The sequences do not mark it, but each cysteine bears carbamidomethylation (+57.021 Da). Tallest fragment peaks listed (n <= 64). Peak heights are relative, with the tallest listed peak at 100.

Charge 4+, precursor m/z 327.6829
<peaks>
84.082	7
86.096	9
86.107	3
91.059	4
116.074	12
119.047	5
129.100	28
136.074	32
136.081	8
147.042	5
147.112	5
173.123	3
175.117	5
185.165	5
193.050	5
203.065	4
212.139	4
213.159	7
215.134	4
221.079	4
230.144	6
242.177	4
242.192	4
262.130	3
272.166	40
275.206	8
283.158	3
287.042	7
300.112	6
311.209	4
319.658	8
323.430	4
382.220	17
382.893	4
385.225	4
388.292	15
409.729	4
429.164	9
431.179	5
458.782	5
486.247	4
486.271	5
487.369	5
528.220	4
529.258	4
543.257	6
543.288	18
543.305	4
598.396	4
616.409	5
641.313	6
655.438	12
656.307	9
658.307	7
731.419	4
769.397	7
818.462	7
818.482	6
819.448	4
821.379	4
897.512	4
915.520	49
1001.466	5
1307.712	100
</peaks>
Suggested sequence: YTKPSDEVLKK
Assignment confidence: 99%
Modified residues: none
Bonds covered: 9 of 10
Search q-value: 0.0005
From protein: Peptide methionine sulfoxide reductase MsrA/MsrB (msrAB, O25011)
Residues: 201-211
Species: Helicobacter pylori
Observed mass: 1306.702 Da
Fragment ions: prec = 1307.712, y8 = 915.520, immonium Y = 136.074, y10^3+ = 382.220, y3 = 388.292, int(PSDE) = 429.164, immonium L/I = 86.096, y2 = 275.206, immonium K-NH3 = 84.082, y7 = 818.462, int(PSDEVL) = 641.313, y5 = 616.409, int(SDEV) = 431.179, y1 = 147.112, y4 = 487.369, y6 = 731.419, y8-H2O = 897.512, y7^2+ = 409.729, prec-NH3^4+ = 323.430, b7 = 821.379, y5-H2O = 598.396

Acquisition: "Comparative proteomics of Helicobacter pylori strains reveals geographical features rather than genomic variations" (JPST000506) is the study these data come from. Enzyme used for proteolysis: trypsin.